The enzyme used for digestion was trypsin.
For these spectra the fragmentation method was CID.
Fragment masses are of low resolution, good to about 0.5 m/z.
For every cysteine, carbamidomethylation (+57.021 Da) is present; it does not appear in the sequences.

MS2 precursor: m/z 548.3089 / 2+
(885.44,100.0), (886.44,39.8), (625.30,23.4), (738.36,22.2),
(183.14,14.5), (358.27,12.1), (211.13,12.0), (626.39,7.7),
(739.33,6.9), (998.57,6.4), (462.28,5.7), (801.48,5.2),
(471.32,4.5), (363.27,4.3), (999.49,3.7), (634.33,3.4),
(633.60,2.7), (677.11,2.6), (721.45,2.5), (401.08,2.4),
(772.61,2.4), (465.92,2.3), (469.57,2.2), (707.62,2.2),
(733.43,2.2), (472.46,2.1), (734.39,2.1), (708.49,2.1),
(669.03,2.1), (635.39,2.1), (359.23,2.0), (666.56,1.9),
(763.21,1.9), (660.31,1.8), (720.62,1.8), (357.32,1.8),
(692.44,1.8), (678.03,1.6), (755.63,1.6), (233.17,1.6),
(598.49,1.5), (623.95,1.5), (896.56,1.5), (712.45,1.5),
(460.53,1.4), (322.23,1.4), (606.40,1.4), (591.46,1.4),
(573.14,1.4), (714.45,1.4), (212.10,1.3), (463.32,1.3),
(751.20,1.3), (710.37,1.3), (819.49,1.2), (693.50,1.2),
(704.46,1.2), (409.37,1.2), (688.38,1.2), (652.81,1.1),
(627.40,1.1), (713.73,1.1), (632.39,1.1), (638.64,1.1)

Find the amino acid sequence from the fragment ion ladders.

Since the precursor at m/z 548.3089 has charge 2+, its neutral mass is 1094.603 Da.

y ions, from the C-terminus, starting at water plus a proton (19.018):
y ion 363.27: +344.25 = an unread stretch
y ion 462.28: +99.01 = V
y ion 625.30: +163.02 = Y
y ion 738.36: +113.06 = L/I
y ion 885.44: +147.08 = F
y ion 998.57: +113.13 = L/I
Gap from the last y ion to MH+: 97.04 = P

Starting from a proton (1.007), the b series reads from the N-terminus:
b2 211.13: +210.12 = a gap consistent with L/I + P
b3 358.27: +147.14 = F
b4 471.32: +113.05 = L/I
b5 634.33: +163.01 = Y
b6 733.43: +99.10 = V
(MH+ - H2O) less the final b ion: 344.17 = an unread stretch

Result: PLFLYV[344.25], incomplete where a mass is shown. Any L could be I.

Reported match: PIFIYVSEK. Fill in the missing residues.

SEK accounts for the 344.25 gap (calc. 344.170).
Its calculated mass is 1094.601 Da, and the precursor gives 1094.603.

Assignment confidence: 99%
Labelled peaks: y7+ at 885.44, y7+ iso1 at 886.44, y5+ at 625.30, y6+ at 738.36, a2+ at 183.14, b3+ at 358.27, b2+ at 211.13, y5+ iso1 at 626.39, y6+ iso1 at 739.33, y8+ at 998.57, y4+ at 462.28, b4+ at 471.32, y3+ at 363.27, y8+ iso1 at 999.49, b5+ at 634.33, y6-NH3+ at 721.45, b6+ at 733.43, b3+ iso1 at 359.23, y4+ iso1 at 463.32